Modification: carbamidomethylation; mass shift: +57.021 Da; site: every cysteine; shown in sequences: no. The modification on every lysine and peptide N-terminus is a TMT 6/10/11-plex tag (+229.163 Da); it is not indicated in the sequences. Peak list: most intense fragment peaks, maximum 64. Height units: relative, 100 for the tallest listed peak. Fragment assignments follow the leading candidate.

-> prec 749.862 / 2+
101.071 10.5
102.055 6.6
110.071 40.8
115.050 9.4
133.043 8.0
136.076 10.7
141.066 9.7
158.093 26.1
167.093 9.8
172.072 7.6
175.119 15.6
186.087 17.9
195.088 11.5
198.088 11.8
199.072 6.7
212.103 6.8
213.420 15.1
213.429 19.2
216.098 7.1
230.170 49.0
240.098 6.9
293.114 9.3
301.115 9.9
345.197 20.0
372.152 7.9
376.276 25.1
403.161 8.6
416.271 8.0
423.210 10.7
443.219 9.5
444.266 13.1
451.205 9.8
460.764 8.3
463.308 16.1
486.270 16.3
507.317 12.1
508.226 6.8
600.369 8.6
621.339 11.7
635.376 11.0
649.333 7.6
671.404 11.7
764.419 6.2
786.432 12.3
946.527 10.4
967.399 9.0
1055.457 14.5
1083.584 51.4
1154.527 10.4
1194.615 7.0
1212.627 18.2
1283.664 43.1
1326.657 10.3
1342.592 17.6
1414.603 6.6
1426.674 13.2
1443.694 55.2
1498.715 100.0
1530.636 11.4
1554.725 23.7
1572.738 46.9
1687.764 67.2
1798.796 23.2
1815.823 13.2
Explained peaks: y1 +R (175.119); y3 +HM (443.219); y8 (1055.457); y9 +V (1154.527); b1 +D (345.197); b2 +V (444.266); y1-NH3 (158.093); a2 (416.271); prec (1498.715); imm(Q) (101.071); imm(E) (102.055); imm(H) (110.071); intact tag (230.170)
Top candidate: DVPEEQEHMR
Match confidence: probable
Formula: C59[13C]4H100N17[15N]O22S; Explained intensity: 29%; Cleavages seen: 4 of 9; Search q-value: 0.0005; Protein: 1-acyl-sn-glycerol-3-phosphate acyltransferase epsilon (AGPAT5, Q9NUQ2); Location: 269-278; Taxon: Homo sapiens; Stretches of unproven order: P3-E7, H8-M9

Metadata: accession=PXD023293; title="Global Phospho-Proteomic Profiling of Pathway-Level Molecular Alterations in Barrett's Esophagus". Sampled organism(s): Homo sapiens. Conditions of this sample: material: esophageal biopsy; multiplexed: Barrett's esophagus, paired adjacent normal and non-Barrett's control biopsies. Cleavage enzyme: trypsin. The instrument in this experiment was Q Exactive HF-X. Processing: isotope clusters collapsed and converted to charge 1; other peaks left as measured.